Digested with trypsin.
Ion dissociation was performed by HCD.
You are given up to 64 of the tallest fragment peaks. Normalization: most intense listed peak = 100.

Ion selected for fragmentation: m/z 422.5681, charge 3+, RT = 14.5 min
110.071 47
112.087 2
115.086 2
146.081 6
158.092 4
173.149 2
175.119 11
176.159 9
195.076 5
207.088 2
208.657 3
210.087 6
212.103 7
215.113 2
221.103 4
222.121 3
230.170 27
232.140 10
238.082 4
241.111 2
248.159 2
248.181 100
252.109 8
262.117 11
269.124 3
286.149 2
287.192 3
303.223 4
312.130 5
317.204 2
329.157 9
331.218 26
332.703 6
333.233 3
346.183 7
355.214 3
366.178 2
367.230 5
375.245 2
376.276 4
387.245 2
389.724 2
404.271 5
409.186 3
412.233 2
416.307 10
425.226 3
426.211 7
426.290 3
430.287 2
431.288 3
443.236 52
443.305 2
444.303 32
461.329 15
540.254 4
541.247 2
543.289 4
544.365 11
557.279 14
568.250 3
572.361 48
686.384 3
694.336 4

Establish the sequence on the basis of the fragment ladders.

Precursor record: m/z 422.5681 | charge 3+ | neutral mass 1264.682 Da.

y ions: C-terminus first, starting mass water plus a proton (19.018):
y1 175.119: +156.101 = R
y2 232.140: +57.021 = G
y3 346.183: +114.043 = N
y4 443.236: +97.053 = P
y5 557.279: +114.043 = N
y6 694.336: +137.057 = H
Going from the last y ion to the whole peptide (MH+): 571.35 = possibly R + W, after taking off the terminal +229.16 (order not shown)

b ladder, starting at 1.007 for a proton, read from the N-terminus:
b1 331.218: +330.211 = T with the terminal +229.16
b2 444.303: +113.085 = L/I
b3 572.361: +128.058 = Q

The match is the peptide [TMT6plex]-TIQHNPNGR. Its calculated mass is 1264.684 Da. Caveat: nothing in these steps tells L from I.

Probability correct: 99%
Ions assigned:
175.119,y1 +R
232.140,y2 +G
346.183,y3 +N
443.236,y4 +P
222.121,y4^2+
557.279,y5 +N
694.336,y6 +H
331.218,b1 +[TMT6plex]-T
444.303,b2 +I
572.361,b3 +Q
355.214,b4^2+ +H
412.233,b5^2+ +N
158.092,y1-17
215.113,y2-17
329.157,y3-17
425.226,y4-18
426.211,y4-17
540.254,y5-17
426.290,b2-18
303.223,a1
416.307,a2
544.365,a3
212.103,internal NP
252.109,internal HN
269.124,internal PNG
110.071,immonium H
112.087,immonium R-17
230.170,cleaved tag